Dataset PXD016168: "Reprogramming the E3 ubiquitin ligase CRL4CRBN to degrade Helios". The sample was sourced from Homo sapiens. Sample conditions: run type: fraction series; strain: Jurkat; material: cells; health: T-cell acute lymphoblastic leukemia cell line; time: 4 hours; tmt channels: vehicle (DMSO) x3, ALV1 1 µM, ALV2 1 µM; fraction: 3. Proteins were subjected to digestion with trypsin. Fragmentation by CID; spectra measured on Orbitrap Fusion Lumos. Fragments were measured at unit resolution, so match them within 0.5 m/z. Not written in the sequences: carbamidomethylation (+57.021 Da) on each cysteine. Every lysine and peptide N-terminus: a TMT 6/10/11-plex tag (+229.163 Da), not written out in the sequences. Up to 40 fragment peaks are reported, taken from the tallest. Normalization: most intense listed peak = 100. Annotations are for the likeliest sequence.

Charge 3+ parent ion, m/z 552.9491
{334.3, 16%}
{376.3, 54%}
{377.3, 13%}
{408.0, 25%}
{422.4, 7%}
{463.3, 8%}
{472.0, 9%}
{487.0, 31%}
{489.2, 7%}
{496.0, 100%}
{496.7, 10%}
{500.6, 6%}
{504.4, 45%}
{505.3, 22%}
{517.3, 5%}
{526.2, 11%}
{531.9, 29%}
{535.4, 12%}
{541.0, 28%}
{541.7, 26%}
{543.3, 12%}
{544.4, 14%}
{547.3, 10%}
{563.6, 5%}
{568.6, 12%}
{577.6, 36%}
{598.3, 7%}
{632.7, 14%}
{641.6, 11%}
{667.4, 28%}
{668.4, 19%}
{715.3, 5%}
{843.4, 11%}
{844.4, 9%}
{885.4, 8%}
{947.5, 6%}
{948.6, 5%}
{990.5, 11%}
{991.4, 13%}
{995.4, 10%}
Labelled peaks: 334.3: y(3)(2+); 376.3: y(1); 377.3: y(1) iso1; 408.0: y(4)(2+); 422.4: b(6)(2+); 472.0: y(5)(2+); 487.0: b(7)-18(2+); 496.0: b(7)(2+); 500.6: y(6)(2+); 504.4: y(2); 543.3: b(3); 547.3: precursor-18(3+); 577.6: b(8)(2+); 667.4: y(3); 715.3: b(5); 843.4: b(6); 990.5: b(7)
Sequence: DPTN[Deamidated]GQM[Oxidation]YQK (prob. 90%)
Calculated mass: 1655.8231 Da; Cleavages seen: 7 of 9; From protein: Ubiquitin conjugation factor E4 A (UBE4A, Q14139); Residues: 318-327; Observed mass: 1655.825 Da